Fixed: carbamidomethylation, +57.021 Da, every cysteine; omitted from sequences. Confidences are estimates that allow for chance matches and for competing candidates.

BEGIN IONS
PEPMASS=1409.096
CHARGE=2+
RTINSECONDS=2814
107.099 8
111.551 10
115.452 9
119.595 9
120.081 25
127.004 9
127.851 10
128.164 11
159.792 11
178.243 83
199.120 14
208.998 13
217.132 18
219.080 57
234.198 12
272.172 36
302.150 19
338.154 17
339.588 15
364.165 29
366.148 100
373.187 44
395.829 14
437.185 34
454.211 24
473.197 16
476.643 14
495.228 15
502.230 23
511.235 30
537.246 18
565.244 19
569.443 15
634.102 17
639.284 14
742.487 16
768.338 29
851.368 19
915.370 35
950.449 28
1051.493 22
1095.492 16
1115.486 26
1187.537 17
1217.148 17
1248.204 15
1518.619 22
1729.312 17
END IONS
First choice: M(ox)AFAQPFQESFTDDATVM(ox)EQFGCK
ID confidence: 90%
Modifications: oxidation on M1 and oxidation on M18 | Chemical formula: C122H177N29O42S3 | Calculated mass: 2816.1768 Da | Bond coverage: 9 of 23 | Observed mass: 2816.177 Da | Order not shown by the fragments: M1-A2, P6-A15, T16-V17, E19-Q20, G22-K24
Fragment assignments:
m/z 120.081: imm(F)
m/z 219.080: b2+
m/z 302.150: b3-CH4SO+
m/z 338.154: a3+
m/z 364.165: y3+
m/z 366.148: b3+
m/z 373.187: b4-CH4SO+
m/z 437.185: b4+
m/z 502.230: internal PFQE
m/z 511.235: y4+
m/z 537.246: a5+
m/z 565.244: b5+
m/z 768.338: y6+
m/z 851.368: y7-CH4SO+
m/z 915.370: y7+
m/z 1051.493: y9-CH4SO+
m/z 1115.486: y9+

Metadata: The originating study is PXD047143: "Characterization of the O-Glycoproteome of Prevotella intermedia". Sample species: Prevotella intermedia ATCC 25611 = DSM 20706. Conditions of this sample: strain: ATCC 25611. Proteins were digested with trypsin. These are HCD spectra acquired on Orbitrap Fusion Lumos.